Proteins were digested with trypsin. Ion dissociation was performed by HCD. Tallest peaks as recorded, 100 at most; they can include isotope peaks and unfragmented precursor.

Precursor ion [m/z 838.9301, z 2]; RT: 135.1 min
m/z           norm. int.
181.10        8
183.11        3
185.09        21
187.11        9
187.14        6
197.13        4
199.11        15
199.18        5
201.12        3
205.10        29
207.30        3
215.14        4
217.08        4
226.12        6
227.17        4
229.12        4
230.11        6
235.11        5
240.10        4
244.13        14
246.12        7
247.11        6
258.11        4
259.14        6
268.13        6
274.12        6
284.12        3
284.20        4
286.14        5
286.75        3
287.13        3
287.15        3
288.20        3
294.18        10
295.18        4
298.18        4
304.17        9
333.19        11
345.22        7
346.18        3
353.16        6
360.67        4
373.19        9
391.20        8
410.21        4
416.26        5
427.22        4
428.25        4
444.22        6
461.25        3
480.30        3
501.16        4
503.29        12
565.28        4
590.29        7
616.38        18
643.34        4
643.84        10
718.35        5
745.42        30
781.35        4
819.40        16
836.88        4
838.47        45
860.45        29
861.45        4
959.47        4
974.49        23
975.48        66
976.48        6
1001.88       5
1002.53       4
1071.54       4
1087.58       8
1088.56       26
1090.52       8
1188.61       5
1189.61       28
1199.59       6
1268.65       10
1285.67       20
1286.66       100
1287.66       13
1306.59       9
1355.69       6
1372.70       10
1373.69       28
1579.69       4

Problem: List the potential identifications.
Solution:
#1 FGVSPTIN(deam)DELSAGLR [95%]

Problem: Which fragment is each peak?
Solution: PT-18 internal (181.10), LS-18 internal (183.11), SP internal (185.09), VS internal (187.11), TI-28 internal (187.14), TI-18 internal (197.13), PT internal (199.11), LS internal (201.12), b2 (205.10), TI internal (215.14), GVS-18 internal (226.12), IN(deam) internal (229.12), GVS internal (244.13), SPT-18 internal (268.13), SPT internal (286.14), y2 (288.20), b3 (304.17), y3 (345.22), b4-18 (373.19), b4 (391.20), y4 (416.26), PTIN(deam) internal (427.22), y5 (503.29), y6 (616.38), y12(2+) (643.84), y7 (745.42), y8 (860.45), y8+i (861.45), y9 (975.48), y9+i (976.48), y10-17 (1071.54), y10 (1088.56), y11 (1189.61), y12-18 (1268.65), y12 (1286.66), y12+i (1287.66), y13-18 (1355.69), y13 (1373.69)

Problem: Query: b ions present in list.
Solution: b2, b3 and b4.